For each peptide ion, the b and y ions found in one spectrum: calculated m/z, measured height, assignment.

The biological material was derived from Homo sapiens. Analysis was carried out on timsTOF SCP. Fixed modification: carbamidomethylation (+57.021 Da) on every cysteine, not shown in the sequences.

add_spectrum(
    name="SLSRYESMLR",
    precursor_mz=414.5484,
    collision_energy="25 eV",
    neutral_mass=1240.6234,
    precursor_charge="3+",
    mass_to_charge=[288.203, 506.276, 521.261, 577.803, 635.318, 798.381, 823.394],
    rel=[272, 306, 1000, 199, 165, 58, 184],
    label=["y2", "y4", "y8^2+", "y9^2+", "y5", "y6", "b7"]
)

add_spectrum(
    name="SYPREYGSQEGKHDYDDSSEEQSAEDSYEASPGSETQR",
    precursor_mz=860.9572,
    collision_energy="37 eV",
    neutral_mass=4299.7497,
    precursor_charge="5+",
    mass_to_charge=[251.103, 267.138, 317.153, 387.691, 404.225, 427.196, 431.207, 533.268, 620.300, 633.299, 677.321, 774.374, 861.406, 899.395, 932.443, 1165.975],
    rel=[987, 701, 571, 961, 390, 662, 1000, 559, 610, 649, 532, 935, 805, 727, 597, 727],
    label=["b2", "y4^2+", "b5^2+", "y7^2+", "y3", "b7^2+", "y8^2+", "y4", "y5", "b5", "y6", "y7", "y8", "b15^2+", "y9", "b20^2+"]
)

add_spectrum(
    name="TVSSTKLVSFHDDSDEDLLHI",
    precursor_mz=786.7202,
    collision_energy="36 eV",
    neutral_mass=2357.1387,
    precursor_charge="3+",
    mass_to_charge=[269.161, 288.155, 382.245, 471.232, 495.329, 594.325, 604.330, 651.838, 709.352, 717.414, 728.323, 771.839, 810.381, 816.483, 821.373, 854.425, 874.902, 877.915, 903.515, 932.416, 941.457, 988.958, 1045.500, 1050.583, 1079.519, 1187.642],
    rel=[881, 743, 936, 670, 504, 330, 239, 532, 1000, 92, 542, 440, 661, 293, 339, 624, 385, 504, 422, 532, 376, 376, 257, 101, 514, 358],
    label=["y2", "b3", "y3", "y8^2+", "y4", "b11^2+", "b6", "b12^2+", "b13^2+", "b7", "y12^2+", "y13^2+", "b15^2+", "b8", "y14^2+", "y7", "b16^2+", "y15^2+", "b9", "b17^2+", "y8", "b18^2+", "b19^2+", "b10", "y19^2+", "b11"]
)